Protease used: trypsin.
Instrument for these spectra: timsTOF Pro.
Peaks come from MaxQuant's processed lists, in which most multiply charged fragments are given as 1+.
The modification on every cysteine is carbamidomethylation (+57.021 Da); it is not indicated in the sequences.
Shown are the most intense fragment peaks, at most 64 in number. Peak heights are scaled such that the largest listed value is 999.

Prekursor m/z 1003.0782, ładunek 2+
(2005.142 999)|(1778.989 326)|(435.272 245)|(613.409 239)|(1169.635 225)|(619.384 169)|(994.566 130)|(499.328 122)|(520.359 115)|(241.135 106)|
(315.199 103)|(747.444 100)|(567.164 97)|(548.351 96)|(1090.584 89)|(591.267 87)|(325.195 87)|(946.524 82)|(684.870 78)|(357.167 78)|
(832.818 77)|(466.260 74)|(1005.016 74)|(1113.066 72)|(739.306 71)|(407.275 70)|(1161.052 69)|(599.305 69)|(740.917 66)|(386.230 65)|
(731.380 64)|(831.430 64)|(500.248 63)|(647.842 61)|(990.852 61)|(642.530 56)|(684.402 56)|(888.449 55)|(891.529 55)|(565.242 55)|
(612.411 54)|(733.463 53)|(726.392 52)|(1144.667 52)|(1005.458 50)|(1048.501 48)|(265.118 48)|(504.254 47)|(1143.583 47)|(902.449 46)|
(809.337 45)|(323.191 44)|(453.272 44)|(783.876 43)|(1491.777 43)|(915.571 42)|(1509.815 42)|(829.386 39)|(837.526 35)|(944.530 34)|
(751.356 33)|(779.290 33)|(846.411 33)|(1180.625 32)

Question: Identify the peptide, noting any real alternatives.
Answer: ILHALAQDDLFGVILAPAK
ID confidence: 0.99
Other candidates: nothing close

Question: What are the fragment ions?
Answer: y(3) at 315.20; a(4) at 407.28; b(4) at 435.27; y(5) at 499.33; a(5) at 520.36; b(5) at 548.35; y(6) at 612.41; b(6) at 619.38; b(12) 2+ at 647.84; y(13)-H2O 2+ at 684.87; b(7) at 747.44; y(9) at 915.57; y(18) 2+ at 946.52; precursor-NH3 2+ at 994.57; b(10) at 1090.58; y(17) at 1778.99; precursor at 2005.14

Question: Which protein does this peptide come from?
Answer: Solute carrier family 12 member 9 (Slc12a9, Q99MR3), residues 368 to 386.